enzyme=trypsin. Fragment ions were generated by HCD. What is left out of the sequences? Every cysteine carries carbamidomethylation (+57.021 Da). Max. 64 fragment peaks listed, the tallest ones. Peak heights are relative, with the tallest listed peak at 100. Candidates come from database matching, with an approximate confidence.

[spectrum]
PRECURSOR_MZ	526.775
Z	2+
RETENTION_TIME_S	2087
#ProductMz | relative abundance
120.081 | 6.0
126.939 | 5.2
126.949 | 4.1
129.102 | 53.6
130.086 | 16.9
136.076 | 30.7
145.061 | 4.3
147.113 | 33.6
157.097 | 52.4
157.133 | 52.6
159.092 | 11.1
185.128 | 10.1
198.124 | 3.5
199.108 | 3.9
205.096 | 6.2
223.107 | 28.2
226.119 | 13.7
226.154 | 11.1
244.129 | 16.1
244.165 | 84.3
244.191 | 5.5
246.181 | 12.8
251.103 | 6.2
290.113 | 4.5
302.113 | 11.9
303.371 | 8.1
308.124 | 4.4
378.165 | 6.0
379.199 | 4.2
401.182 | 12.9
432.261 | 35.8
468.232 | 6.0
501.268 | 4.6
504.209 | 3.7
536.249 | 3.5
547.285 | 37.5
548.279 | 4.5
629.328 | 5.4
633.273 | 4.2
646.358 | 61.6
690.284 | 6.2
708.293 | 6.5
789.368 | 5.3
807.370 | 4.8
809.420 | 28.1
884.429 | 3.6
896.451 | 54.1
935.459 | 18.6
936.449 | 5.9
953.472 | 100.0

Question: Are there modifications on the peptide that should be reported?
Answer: No reportable modification.

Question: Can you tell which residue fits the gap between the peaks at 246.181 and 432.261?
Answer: They sit 186.080 apart, and that matches tryptophan (W) (residue mass 186.079).

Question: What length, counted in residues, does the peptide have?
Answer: Its length is 9 residues.

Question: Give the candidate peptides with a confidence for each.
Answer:
* VGSYVDWVK	0.99

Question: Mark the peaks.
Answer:
mz,ion
147.113,y1
246.181,y2
432.261,y3
547.285,y4
646.358,y5
809.420,y6
896.451,y7
953.472,y8
157.097,b2
244.129,b3
807.370,b7
130.086,y1-NH3
629.328,y5-NH3
935.459,y8-H2O
936.449,y8-NH3
468.232,y8-H2O^2+
226.119,b3-H2O
129.102,a2
145.061,GS internal
223.107,SY-CO internal
251.103,SY internal
290.113,GSY-H2O internal
302.113,DW internal
308.124,GSY internal
378.165,YVD internal
401.182,VDW internal
136.076,imm Y
159.092,imm W

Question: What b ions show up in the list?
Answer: b2, b3 and b7.

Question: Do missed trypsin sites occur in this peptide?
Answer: Missed cleavages: none.